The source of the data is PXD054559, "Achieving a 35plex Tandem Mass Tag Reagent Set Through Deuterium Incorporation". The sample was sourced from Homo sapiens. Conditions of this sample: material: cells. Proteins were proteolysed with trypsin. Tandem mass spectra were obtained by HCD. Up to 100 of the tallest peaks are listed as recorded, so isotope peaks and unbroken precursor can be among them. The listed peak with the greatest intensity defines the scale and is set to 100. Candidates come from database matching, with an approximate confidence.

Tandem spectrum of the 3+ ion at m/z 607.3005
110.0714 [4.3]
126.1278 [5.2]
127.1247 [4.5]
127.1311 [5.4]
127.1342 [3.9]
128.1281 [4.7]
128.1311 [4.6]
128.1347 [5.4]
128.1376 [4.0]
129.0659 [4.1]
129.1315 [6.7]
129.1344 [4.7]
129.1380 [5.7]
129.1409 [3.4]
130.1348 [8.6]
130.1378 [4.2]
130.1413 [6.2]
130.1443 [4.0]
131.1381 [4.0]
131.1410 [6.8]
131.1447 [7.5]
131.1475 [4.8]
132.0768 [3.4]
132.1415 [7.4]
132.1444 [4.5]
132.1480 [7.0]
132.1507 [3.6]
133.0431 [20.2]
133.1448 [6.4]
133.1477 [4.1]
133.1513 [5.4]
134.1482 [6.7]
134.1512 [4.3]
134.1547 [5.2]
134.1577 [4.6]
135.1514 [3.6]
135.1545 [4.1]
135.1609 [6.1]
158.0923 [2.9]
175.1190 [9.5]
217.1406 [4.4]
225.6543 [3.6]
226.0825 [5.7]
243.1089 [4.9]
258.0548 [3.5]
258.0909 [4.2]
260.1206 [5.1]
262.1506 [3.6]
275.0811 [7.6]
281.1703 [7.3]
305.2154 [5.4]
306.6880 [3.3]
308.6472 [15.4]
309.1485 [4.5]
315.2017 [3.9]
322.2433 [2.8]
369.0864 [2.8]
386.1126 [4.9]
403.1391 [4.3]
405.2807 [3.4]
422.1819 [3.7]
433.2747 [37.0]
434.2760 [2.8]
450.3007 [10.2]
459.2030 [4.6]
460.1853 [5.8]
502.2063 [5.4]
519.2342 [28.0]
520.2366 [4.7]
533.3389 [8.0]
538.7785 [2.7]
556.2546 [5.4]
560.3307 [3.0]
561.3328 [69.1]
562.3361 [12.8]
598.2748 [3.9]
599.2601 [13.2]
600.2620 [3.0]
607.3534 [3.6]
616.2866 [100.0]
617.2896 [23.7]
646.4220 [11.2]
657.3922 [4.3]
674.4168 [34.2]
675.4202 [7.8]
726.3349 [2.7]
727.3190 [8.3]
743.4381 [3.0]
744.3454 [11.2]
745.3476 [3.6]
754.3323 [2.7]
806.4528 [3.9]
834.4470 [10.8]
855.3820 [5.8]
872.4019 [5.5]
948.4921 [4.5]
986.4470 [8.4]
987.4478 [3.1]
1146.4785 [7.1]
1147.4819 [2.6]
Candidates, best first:
1. [TMTpro]-QQIC[Carbamidomethyl]NQQPPC[Carbamidomethyl]SR, probability 0.99
Modifications: a TMTpro tag on the N-terminus, carbamidomethylation on C4 and carbamidomethylation on C10; Formula: C67[13C]7H123N23[15N]2O24S2; Precursor mass error: +0.4 ppm; Intensity explained: 88%; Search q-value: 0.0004; Protein's organism: Homo sapiens; Stretches of unproven order: none
Explained peaks:
y5 616.2866
b2 561.3328
b1 433.2747
b3 674.4168
y4 519.2342
y5+i 617.2896
imm. C(cam) 133.0431
y5^2 308.6472
y5-NH3 599.2601
b2+i 562.3361
y6 744.3454
a3 646.4220
b4 834.4470
y1 175.1190
reporter 130.1348
y8 986.4470
y6-NH3 727.3190
a2 533.3389
b3+i 675.4202
C[Carbamidomethyl]N internal 275.0811
reporter 131.1447
reporter 132.1415
y9 1146.4785
reporter 132.1480
reporter 131.1410
reporter 134.1482
reporter 129.1315
reporter 133.1448
reporter 130.1413
reporter 135.1609
y7-NH3 855.3820
reporter 129.1380
y7 872.4019
intact tag 305.2154
y4-NH3 502.2063
reporter 133.1513
reporter 127.1311
reporter 128.1347
reporter 126.1278
reporter 134.1547
y4^2 260.1206
NQ internal 243.1089
reporter 131.1475
y4+i 520.2366
reporter 128.1281
reporter 129.1344
reporter 128.1311
reporter 134.1577
y5^2+i 309.1485
reporter 127.1247
reporter 132.1444
b5 948.4921
b3-NH3 657.3922
reporter 134.1512
C[Carbamidomethyl]NQ internal 403.1391
reporter 130.1378
PC[Carbamidomethyl] internal 258.0909
reporter 133.1477
reporter 135.1545
reporter 131.1381
reporter 130.1443
reporter 128.1376
a4 806.4528
reporter 127.1342
y5-H2O 598.2748
y3 422.1819
reporter 135.1514
y6+i 745.3476
reporter 132.1507
y2 262.1506
a1 405.2807
reporter 129.1409
y8+i 987.4478
y5-NH3+i 600.2620
y1-NH3 158.0923
b1+i 434.2760
y6-H2O 726.3349
y9+i 1147.4819